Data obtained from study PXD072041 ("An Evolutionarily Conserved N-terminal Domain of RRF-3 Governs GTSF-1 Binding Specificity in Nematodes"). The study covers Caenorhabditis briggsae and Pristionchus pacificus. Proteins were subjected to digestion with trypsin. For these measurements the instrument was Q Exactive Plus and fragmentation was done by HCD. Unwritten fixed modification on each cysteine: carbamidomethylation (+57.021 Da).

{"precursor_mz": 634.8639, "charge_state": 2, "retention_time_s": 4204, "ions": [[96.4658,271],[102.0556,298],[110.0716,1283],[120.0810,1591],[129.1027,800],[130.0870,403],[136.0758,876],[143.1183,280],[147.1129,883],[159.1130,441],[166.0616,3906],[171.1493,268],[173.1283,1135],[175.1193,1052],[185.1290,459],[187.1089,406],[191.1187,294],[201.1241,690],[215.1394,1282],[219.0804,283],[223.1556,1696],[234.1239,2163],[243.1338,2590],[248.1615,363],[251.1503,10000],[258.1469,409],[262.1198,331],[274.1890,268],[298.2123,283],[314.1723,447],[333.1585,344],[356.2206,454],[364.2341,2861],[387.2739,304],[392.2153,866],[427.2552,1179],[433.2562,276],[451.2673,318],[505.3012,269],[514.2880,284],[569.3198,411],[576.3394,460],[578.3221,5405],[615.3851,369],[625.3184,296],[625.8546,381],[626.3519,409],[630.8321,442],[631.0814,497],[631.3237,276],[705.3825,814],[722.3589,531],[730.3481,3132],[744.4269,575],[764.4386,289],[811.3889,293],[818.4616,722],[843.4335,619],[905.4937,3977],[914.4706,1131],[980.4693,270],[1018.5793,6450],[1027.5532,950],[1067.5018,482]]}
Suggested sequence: IHLSLEAIGSTK
Match confidence: 99%
Other candidates: -
Modified residues: none
Formula: C56H97N15O18
Monoisotopic mass: 1267.7136 Da
Explained intensity: 60%
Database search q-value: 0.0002
Neutral mass: 1267.713 Da
Order not fixed by the main ion series: G9-S10
Annotated peaks: 102.0556 (imm. E); 110.0716 (imm. H); 129.1027 (y1-H2O); 130.0870 (y1-NH3); 147.1129 (y1); 173.1283 (internal-LS-CO); 185.1290 (internal-AI); 201.1241 (internal-LS); 223.1556 (a2); 248.1615 (y2); 251.1503 (b2); 258.1469 (internal-IGS); 314.1723 (internal-LEA); 364.2341 (b3); 392.2153 (y4); 433.2562 (b4-H2O); 451.2673 (b4); 505.3012 (y5); 569.3198 (y11-H2O++); 576.3394 (y6); 578.3221 (y11++); 625.8546 (precursor-H2O++); 626.3519 (precursor-NH3++); 705.3825 (y7); 764.4386 (b7); 818.4616 (y8); 905.4937 (y9); 1018.5793 (y10)
Likely interfering peptide: IEIALPNEQSR [z=2] - 175.1193 (y1); 243.1338 (b2); 356.2206 (b3); 427.2552 (b4); 730.3481 (y6); 843.4335 (y7); 914.4706 (y8); 1027.5532 (y9)